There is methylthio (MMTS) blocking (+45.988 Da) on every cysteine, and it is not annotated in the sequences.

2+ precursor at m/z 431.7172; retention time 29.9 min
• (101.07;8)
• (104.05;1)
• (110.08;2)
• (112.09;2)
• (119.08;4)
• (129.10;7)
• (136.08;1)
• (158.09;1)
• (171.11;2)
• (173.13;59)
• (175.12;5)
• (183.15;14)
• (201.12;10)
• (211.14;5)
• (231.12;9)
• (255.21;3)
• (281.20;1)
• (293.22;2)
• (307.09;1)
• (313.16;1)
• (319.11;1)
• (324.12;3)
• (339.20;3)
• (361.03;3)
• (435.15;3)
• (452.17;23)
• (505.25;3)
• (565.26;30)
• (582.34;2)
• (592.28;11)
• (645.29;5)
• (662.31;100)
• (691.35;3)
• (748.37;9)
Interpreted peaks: y_1 +R at 175.12, y_2 +C at 324.12, y_3 +Q at 452.17, y_4 +L at 565.26, y_5 +P at 662.31, b_2 +TV at 201.12, y_1-17 at 158.09, y_2-17 at 307.09, y_3-17 at 435.15, y_5-17 at 645.29, a_2 at 173.13, internal PL at 211.14, internal PLQ at 339.20, imm(Q) at 101.07
Ranking:
1. TVPLQCR: 0.99
Formula: C35H63N11O10S2
Calculated mass: 861.4201 Da
Precursor mass error: -0.3 ppm
Bond coverage: 5 of 6
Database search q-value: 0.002
Precursor neutral mass: 861.420 Da
Specificity: one end was not made by the enzyme
Stretches of unproven order: T1-V2

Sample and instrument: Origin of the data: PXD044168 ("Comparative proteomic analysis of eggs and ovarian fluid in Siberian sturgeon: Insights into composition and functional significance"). The biological material was derived from Acipenser baerii. Digestion: trypsin. MS/MS acquired on Orbitrap Exploris 480.